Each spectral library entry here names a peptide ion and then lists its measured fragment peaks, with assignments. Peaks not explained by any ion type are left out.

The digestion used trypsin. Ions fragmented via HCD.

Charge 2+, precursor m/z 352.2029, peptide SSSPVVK
(70.064 12) "imm P",
(72.080 14) "imm V",
(84.080 11) "imm K-NH3",
(129.101 36) "y1-H2O",
(130.085 23) "y1-NH3",
(147.075 100) "a2",
(147.112 51) "y1",
(157.060 38) "b2-H2O",
(157.096 14) "internal-SP-CO",
(167.081 8) "internal-SP-H2O",
(169.133 35) "internal-PV-CO",
(175.070 46) "b2",
(185.091 23) "internal-SP",
(197.128 57) "internal-PV",
(221.654 47) "y4^2",
(228.170 15) "y2-H2O",
(244.091 13) "b3-H2O",
(246.181 100) "y2",
(256.165 15) "y5-H2O^2",
(265.172 4) "y5^2",
(266.150 30) "internal-SPV-H2O",
(284.161 64) "internal-SPV",
(296.197 21) "internal-PVV",
(343.197 10) "precursor-H2O^2",
(345.250 18) "y3",
(383.228 20) "internal-SPVV",
(442.303 80) "y4",
(511.326 9) "y5-H2O",
(529.337 57) "y5",
(616.370 25) "y6"
Confidence: 0.99

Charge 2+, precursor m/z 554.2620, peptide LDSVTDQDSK
(86.096 43) "imm L/I",
(129.102 5) "y1-H2O",
(147.113 4) "y1",
(159.113 21) "internal-SV-CO",
(175.072 3) "internal-DS-CO",
(187.107 9) "internal-SV",
(201.123 46) "a2",
(203.066 6) "internal-DS",
(216.134 3) "y2-H2O",
(217.081 3) "internal-TD",
(229.118 66) "b2",
(234.145 25) "y2",
(244.092 6) "internal-DQ",
(284.124 6) "internal-DSV-H2O",
(288.155 4) "a3",
(298.141 26) "b3-H2O",
(302.136 6) "internal-DSV",
(316.151 24) "b3",
(345.141 4) "internal-TDQ",
(349.172 13) "y3",
(359.121 3) "internal-DQD",
(397.206 6) "b4-H2O",
(403.184 3) "internal-DSVT",
(431.202 13) "y8-H2O^2",
(459.221 6) "y4-H2O",
(477.232 18) "y4",
(488.718 2) "y9-H2O^2",
(545.259 2) "precursor-H2O^2",
(575.234 2) "y5-NH3",
(592.259 22) "y5",
(675.299 7) "y6-H2O",
(693.306 100) "y6",
(792.375 19) "y7",
(861.396 6) "y8-H2O",
(879.405 75) "y8",
(976.422 10) "y9-H2O",
(994.432 38) "y9"
Confidence: 0.99

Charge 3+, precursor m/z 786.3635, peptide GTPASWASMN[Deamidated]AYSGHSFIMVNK
(120.080 31) "imm F",
(129.102 34) "y1-H2O",
(136.075 40) "imm Y",
(141.102 55) "internal-PA-CO",
(147.112 33) "y1",
(159.076 34) "b2",
(169.097 74) "internal-PA",
(238.118 46) "b3-H2O",
(246.125 18) "internal-SW-CO",
(256.129 100) "b3",
(261.155 73) "y2",
(274.119 26) "internal-SW",
(345.157 30) "internal-ASW",
(396.190 25) "b5-H2O",
(488.258 21) "y8^2",
(491.266 44) "y4",
(582.263 27) "b6-H2O",
(641.816 23) "y11^2",
(677.333 27) "y12^2",
(733.674 55) "y20^3",
(734.850 53) "y13^2",
(800.367 32) "y14^2",
(838.452 51) "y7",
(843.883 55) "y15^2",
(879.402 69) "y16^2",
(1015.967 48) "y18^2",
(1016.460 71) "y18^2 M+1",
(1119.559 62) "y10",
(1282.626 50) "y11",
(1468.690 51) "y13"
Confidence: 0.99